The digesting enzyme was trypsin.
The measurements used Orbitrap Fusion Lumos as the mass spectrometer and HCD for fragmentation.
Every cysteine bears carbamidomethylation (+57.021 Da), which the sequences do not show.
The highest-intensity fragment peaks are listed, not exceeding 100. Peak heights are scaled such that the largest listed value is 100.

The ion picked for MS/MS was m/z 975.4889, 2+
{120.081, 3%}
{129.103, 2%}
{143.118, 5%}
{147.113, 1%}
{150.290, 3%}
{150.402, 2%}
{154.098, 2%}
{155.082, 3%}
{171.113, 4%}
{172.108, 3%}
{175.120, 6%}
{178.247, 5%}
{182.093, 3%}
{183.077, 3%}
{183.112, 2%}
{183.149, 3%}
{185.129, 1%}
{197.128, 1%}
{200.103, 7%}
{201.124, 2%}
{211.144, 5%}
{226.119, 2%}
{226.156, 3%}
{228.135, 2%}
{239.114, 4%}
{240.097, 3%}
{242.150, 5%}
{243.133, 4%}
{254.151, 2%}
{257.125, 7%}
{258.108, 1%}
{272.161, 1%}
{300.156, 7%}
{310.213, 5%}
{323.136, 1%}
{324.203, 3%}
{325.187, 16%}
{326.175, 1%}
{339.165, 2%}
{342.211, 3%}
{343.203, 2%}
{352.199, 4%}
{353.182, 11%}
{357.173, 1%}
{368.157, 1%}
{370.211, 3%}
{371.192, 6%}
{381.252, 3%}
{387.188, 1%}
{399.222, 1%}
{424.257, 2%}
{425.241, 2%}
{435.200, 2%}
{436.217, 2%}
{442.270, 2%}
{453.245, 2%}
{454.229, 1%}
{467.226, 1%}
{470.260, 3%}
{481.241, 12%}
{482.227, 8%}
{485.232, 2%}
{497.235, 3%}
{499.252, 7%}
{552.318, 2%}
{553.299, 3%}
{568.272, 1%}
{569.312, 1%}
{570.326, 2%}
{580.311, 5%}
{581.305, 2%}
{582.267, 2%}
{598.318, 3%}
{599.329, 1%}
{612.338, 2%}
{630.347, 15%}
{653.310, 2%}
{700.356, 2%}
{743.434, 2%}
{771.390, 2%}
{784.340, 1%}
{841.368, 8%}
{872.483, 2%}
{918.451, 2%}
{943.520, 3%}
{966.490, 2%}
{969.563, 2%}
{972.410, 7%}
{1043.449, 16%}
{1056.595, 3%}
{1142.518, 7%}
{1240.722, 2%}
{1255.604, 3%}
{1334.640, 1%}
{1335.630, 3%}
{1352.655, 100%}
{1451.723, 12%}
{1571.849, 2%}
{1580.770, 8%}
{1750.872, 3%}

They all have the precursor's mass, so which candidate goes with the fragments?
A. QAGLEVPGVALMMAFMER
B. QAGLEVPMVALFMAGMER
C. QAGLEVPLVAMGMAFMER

C. Matched b and y fragment ions: 15 for A, 13 for B and 18 for C.

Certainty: 0.99
What each peak is: 120.081 [imm F], 143.118 [GL-CO internal], 171.113 [GL internal], 172.108 [a2], 175.120 [y1], 182.093 [b2-H2O], 183.077 [b2-NH3], 183.149 [PL-CO internal], 197.128 [VP internal], 200.103 [b2], 211.144 [PL internal], 239.114 [b3-H2O], 240.097 [b3-NH3], 242.150 [AGL internal], 243.133 [LE internal], 257.125 [b3], 300.156 [GLE internal], 310.213 [VPL internal], 342.211 [a4], 352.199 [b4-H2O], 353.182 [b4-NH3], 370.211 [b4], 371.192 [AGLE internal], 381.252 [PLVA internal], 399.222 [GLEV internal], 435.200 [y3], 481.241 [b5-H2O], 482.227 [b5-NH3], 499.252 [b5], 569.312 [PLVAMG internal], 570.326 [a6], 580.311 [b6-H2O], 582.267 [y4], 598.318 [b6], 653.310 [y5], 841.368 [y7], 966.490 [prec-H2O^2], 972.410 [y8], 1043.449 [y9], 1142.518 [y10], 1255.604 [y11], 1334.640 [y12-H2O], 1335.630 [y12-NH3], 1352.655 [y12], 1451.723 [y13], 1580.770 [y14], 1750.872 [y16]